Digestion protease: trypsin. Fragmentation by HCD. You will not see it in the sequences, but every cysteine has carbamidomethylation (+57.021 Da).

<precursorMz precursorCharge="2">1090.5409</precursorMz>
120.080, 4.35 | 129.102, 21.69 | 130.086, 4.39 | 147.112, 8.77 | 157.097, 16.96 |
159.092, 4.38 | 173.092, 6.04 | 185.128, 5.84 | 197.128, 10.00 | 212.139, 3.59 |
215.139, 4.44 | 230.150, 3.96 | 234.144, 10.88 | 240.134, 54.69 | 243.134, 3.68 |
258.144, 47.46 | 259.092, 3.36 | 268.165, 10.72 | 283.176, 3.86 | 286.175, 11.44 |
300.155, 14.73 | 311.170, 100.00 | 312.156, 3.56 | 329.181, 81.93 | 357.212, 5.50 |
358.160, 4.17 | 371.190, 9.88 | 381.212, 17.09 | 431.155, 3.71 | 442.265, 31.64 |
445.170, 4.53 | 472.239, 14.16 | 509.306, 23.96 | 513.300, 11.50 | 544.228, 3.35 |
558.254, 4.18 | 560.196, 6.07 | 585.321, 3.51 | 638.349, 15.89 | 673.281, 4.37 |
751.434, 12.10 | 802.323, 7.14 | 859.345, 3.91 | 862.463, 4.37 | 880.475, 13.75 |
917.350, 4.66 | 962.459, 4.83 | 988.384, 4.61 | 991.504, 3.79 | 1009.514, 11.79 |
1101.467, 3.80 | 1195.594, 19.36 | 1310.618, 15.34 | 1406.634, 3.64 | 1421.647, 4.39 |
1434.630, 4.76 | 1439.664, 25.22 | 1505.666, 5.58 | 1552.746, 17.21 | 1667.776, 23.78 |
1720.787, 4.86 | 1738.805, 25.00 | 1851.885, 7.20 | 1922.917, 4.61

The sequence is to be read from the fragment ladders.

The precursor ion at m/z 1090.5409 carries charge 2+, so its neutral mass is 2179.067 Da.

For the y series, read from the C-terminus and start from water plus a proton (19.018):
y1 147.112: +128.094 = K
y2 234.144: +87.032 = S
y3 381.212: +147.068 = F
y4 509.306: +128.094 = K
y5 638.349: +129.043 = E
y6 751.434: +113.085 = L/I
y7 880.475: +129.041 = E
y8 1009.514: +129.039 = E
y9 1195.594: +186.080 = W
y10 1310.618: +115.024 = D
y11 1439.664: +129.046 = E
y12 1552.746: +113.082 = L/I
y13 1667.776: +115.030 = D
y14 1738.805: +71.029 = A
y15 1851.885: +113.080 = L/I
y16 1922.917: +71.032 = A
Difference between MH+ and the last y ion: 257.16 = possibly E + K, or R + T (order not shown)

b ladder, starting at 1.007 for a proton, read from the N-terminus:
b 157.097: +156.090 = possibly R, or G + V (order not shown)
b 258.144: +101.047 = T
b 329.181: +71.037 = A
b 442.265: +113.084 = L/I
b 513.300: +71.035 = A

Sequence with mass gaps: <gap 156.090>TALADLEDWEELEKFSK. Mass does not tell L from I, so L stands for either.

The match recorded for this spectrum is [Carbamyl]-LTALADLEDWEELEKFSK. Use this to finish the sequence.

Gap 156.090 -> [Carbamyl]-L (156.090)
Whole peptide: calculated 2179.068 Da, measured 2179.067.

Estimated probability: 99%
Fragment assignments:
y1 +K	147.112
y2 +S	234.144
y3 +F	381.212
y4 +K	509.306
y5 +E	638.349
y6 +L	751.434
y7 +E	880.475
y8 +E	1009.514
y9 +W	1195.594
y10 +D	1310.618
y11 +E	1439.664
y12 +L	1552.746
y13 +D	1667.776
y14 +A	1738.805
y15 +L	1851.885
y16 +A	1922.917
b1 +[Carbamyl]-L	157.097
b2 +T	258.144
b3 +A	329.181
b4 +L	442.265
b5 +A	513.300
y1-NH3	130.086
y7-H2O	862.463
y8-H2O	991.504
y11-H2O	1421.647
y14-H2O	1720.787
b2-H2O	240.134
b3-H2O	311.170
a1	129.102
a2	230.150
internal TA	173.092
internal AL	185.128
internal LE-CO	215.139
internal LE	243.134
internal EE	259.092
internal TAL-H2O	268.165
internal TAL	286.175
internal LAD	300.155
internal TALA	357.212
internal DLE	358.160
internal ALAD	371.190
internal EDW	431.155
internal WEE	445.170
internal WEEL	558.254
internal EDWE	560.196
imm. F	120.080
imm. W	159.092